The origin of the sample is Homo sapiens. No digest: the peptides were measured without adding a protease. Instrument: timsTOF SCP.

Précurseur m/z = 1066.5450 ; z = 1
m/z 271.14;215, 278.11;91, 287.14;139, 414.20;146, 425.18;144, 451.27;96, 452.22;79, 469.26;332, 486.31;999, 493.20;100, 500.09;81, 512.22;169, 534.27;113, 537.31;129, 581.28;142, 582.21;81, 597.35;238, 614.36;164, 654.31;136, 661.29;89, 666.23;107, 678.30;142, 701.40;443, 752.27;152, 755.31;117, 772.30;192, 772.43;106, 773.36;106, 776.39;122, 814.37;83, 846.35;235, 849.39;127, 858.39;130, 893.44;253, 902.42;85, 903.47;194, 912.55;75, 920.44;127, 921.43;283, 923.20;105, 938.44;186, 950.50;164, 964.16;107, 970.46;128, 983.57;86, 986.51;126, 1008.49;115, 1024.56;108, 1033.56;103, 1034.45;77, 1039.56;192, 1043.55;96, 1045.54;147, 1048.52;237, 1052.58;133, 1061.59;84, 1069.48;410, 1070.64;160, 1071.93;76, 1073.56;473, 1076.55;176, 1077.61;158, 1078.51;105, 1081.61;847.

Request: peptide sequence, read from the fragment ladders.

Charge 1+ and m/z 1066.5450 put the neutral mass of the precursor at 1065.538 Da.

From the C-terminus, the y series, with water plus one proton (19.018) as its origin:
y ion 486.31: +467.29 = an unassigned stretch
y ion 614.36: +128.05 = Q
y ion 701.40: +87.04 = S
y ion 772.43: +71.03 = A
y ion 903.47: +131.04 = M
From the final y ion to the full peptide (MH+): 163.08 = Y

From the N-terminus, the b series, with one proton (1.007) as its origin:
b ion 678.30: +677.29 = an unassigned stretch
b ion 920.44: +242.14 = a gap that could be E + L/I, or K + N
Last b -> MH+ - H2O (whole peptide): 128.09 = K

Joining the ladders at b 678.30 and y 486.31: 97.06 = P

These steps get as far as YMASQP[242.14]K, leaving the gaps open.

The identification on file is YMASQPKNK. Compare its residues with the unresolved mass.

242.14 = KN (calculated 242.138)
Whole peptide: calculated 1065.528 Da, measured 1065.538.

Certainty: 99%
Fragment assignments: y4 (486.31), y5 (614.36), y6 (701.40), y7 (772.43), y8 (903.47), b6 (678.30), b8 (920.44), y5-NH3 (597.35), b8-H2O (902.42), parent-H2O (1048.52), int(ASQ) (287.14)